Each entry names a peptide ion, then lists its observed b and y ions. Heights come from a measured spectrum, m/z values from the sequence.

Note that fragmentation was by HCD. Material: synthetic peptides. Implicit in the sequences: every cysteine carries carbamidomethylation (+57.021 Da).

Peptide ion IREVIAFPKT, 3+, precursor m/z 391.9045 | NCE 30
- 682.425;27 <b6>
- 676.403;2 <y6>
- 611.388;27 <b5>
- 563.319;19 <y5>
- 498.303;100 <b4>
- 492.282;18 <y4>
- 399.235;37 <b3>
- 345.213;88 <y3>
- 270.192;6 <b2>
- 249.655;1 <b4++>
- 248.160;19 <y2>
- 246.644;3 <y4++>
- 200.121;3 <b3++>
- 173.110;3 <y3++>
- 120.066;2 <y1>

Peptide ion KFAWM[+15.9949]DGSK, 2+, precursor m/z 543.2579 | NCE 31
- 957.413;86 <y8>
- 939.403;11 <b8>
- 852.371;3 <b7>
- 810.345;100 <y7>
- 795.349;14 <b6>
- 739.308;32 <y6>
- 680.323;2 <b5>
- 553.229;21 <y5>
- 533.287;5 <b4>
- 479.210;2 <y8++>
- 406.193;17 <y4>
- 370.158;2 <y6++>
- 347.208;8 <b3>
- 291.166;49 <y3>
- 276.171;16 <b2>
- 234.145;8 <y2>
- 147.113;14 <y1>

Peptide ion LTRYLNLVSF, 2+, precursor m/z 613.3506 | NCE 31
- 1060.615;11 <b9>
- 973.583;85 <b8>
- 874.515;78 <b7>
- 761.430;39 <b6>
- 647.388;6 <b5>
- 534.303;2 <b4>
- 530.811;8 <b9++>
- 487.295;2 <b8++>
- 437.761;14 <b7++>
- 381.219;12 <b6++>
- 371.240;3 <b3>
- 352.187;3 <y3>
- 253.118;100 <y2>
- 215.139;1 <b2>
- 166.086;43 <y1>

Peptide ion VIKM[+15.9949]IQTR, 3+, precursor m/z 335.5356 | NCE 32
- 792.440;9 <y6>
- 729.433;11 <b6>
- 664.345;67 <y5>
- 517.309;100 <y4>
- 453.266;7 <y7++>
- 404.225;47 <y3>
- 396.723;44 <y6++>
- 365.220;18 <b6++>
- 276.167;36 <y2>
- 175.119;47 <y1>

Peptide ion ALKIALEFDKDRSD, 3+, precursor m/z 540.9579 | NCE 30
- 1195.559;5 <y10>
- 1124.522;3 <y9>
- 1011.438;10 <y8>
- 882.395;19 <y7>
- 775.415;6 <y13++>
- 739.471;6 <b7>
- 735.327;16 <y6>
- 718.873;97 <y12++>
- 654.825;100 <y11++>
- 620.300;15 <y5>
- 610.429;4 <b6>
- 598.283;66 <y10++>
- 562.765;22 <y9++>
- 506.223;9 <y8++>
- 497.345;6 <b5>
- 492.205;11 <y4>
- 441.701;21 <y7++>
- 426.307;12 <b4>
- 377.178;6 <y3>
- 368.167;8 <y6++>
- 313.223;6 <b3>
- 310.654;7 <y5++>
- 185.128;21 <b2>
- 134.045;18 <y1>

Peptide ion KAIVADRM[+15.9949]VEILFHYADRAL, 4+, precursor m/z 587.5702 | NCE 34
- 1105.579;3 <y9>
- 992.495;11 <y8>
- 968.491;3 <y16++>
- 937.503;7 <b16++>
- 845.426;30 <y7>
- 820.453;3 <b14++>
- 751.924;16 <b13++>
- 740.393;88 <y19+++>
- 716.714;63 <y18+++>
- 708.367;100 <y6>
- 679.019;51 <y17+++>
- 678.389;29 <b12++>
- 645.996;24 <y16+++>
- 625.338;5 <b16+++>
- 621.847;32 <b11++>
- 609.835;11 <y10++>
- 601.659;3 <b15+++>
- 598.356;3 <b6>
- 583.975;11 <y14+++>
- 565.305;24 <b10++>
- 553.293;11 <y9++>
- 547.304;14 <b14+++>
- 545.304;62 <y5>
- 500.784;4 <b9++>
- 496.751;20 <y8++>
- 474.267;9 <y4>
- 423.217;71 <y7++>
- 412.292;4 <b4>
- 359.240;13 <y3>
- 354.687;3 <y6++>
- 313.223;11 <b3>
- 203.139;4 <y2>
- 200.139;13 <b2>
- 132.102;22 <y1>

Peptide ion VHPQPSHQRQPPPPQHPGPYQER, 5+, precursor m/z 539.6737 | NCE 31
- 1305.633;2 <y11>
- 1208.581;4 <y10>
- 983.469;6 <y8>
- 856.442;11 <b15++>
- 846.410;62 <y7>
- 787.725;3 <y20+++>
- 750.373;17 <y13++>
- 749.358;24 <y6>
- 745.039;93 <y19+++>
- 712.688;3 <y18+++>
- 701.847;9 <y12++>
- 695.360;7 <b12++>
- 692.336;20 <y5>
- 683.677;9 <y17+++>
- 668.342;2 <b18+++>
- 653.320;27 <y11++>
- 646.834;2 <b11++>
- 646.331;3 <b6>
- 637.991;3 <y16+++>
- 604.794;14 <y10++>
- 598.308;14 <b10++>
- 595.283;6 <y4>
- 571.297;2 <b15+++>
- 500.585;1 <y13+++>
- 496.260;1 <b13+++>
- 492.238;8 <y8++>
- 463.909;7 <b12+++>
- 462.246;5 <b4>
- 456.228;2 <b8++>
- 432.220;8 <y3>
- 431.558;15 <b11+++>
- 423.709;85 <y7++>
- 399.207;13 <b10+++>
- 375.182;3 <y6++>
- 346.672;13 <y5++>
- 304.162;2 <y2>
- 237.135;100 <b2>
- 175.119;8 <y1>

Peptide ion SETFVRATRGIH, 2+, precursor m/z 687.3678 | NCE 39
- 1056.606;1 <y9>
- 720.367;5 <b6>
- 654.368;13 <y6>
- 609.833;7 <b11++>
- 583.331;4 <y5>
- 579.331;9 <y10++>
- 553.291;10 <b10++>
- 528.807;2 <y9++>
- 524.780;10 <b9++>
- 482.283;2 <y4>
- 465.198;2 <b4>
- 455.272;1 <y8++>
- 326.182;6 <y3>
- 318.130;21 <b3>
- 269.161;5 <y2>
- 217.082;42 <b2>
- 156.077;100 <y1>

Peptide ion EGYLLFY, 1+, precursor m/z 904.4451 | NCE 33
- 723.371;2 <b6>
- 576.303;8 <b5>
- 463.219;35 <b4>
- 350.135;100 <b3>
- 329.150;15 <y2>
- 187.071;11 <b2>
- 182.081;2 <y1>